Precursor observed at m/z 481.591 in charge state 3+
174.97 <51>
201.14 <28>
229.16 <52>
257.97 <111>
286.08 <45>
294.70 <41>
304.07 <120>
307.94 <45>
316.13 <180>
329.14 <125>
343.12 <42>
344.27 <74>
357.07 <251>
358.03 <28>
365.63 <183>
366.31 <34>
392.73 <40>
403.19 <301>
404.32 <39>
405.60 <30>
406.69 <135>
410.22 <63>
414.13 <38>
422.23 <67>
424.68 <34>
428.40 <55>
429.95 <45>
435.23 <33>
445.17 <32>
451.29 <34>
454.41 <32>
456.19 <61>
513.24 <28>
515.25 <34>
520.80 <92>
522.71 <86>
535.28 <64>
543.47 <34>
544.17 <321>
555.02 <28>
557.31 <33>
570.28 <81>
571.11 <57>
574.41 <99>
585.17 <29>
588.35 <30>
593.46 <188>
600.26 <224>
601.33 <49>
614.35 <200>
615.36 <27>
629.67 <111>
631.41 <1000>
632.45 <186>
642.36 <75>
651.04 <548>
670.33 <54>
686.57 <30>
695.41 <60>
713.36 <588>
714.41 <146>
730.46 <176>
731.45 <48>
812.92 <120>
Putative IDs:
* AADVGADLVGK[+43.0058]VER, 0.90
Monoisotopic mass: 1441.7525 Da; Matched intensity: 74%; Cleavages seen: 12 of 13; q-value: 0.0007; Measured neutral mass: 1441.751 Da
Fragment assignments: 631.41 (y5) | 713.36 (b8) | 651.04 (y12++) | 544.17 (y10++) | 403.19 (y3) | 600.26 (b7) | 614.35 (y5-NH3) | 593.46 (y11++) | 632.45 (y5 iso1) | 365.63 (y6++) | 316.13 (y5++) | 730.46 (y6) | 714.41 (b8 iso1) | 406.69 (b9++) | 329.14 (a4) | 304.07 (y2) | 257.97 (b3) | 574.41 (y4) | 520.80 (b11++) | 570.28 (b12++) | 422.23 (y7++) | 174.97 (y1) | 601.33 (b7 iso1) | 731.45 (y6 iso1) | 404.32 (y3 iso1) | 414.13 (b5) | 515.25 (y9++) | 686.57 (y13++) | 615.36 (y5-NH3 iso1)

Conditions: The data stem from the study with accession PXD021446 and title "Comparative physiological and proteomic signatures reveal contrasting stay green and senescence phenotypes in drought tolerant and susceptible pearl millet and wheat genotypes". The study covers Triticum aestivum and [Pennisetum] glaucum subsp. monodii. Recorded for this sample: extract: total protein, SDS-PAGE pre-fractionated, in-gel tryptic digest. The proteins underwent trypsin digestion. Acquisition details: instrument LTQ Orbitrap Elite, fragmentation CID. The fragment scans are low resolution (about ±0.5 m/z).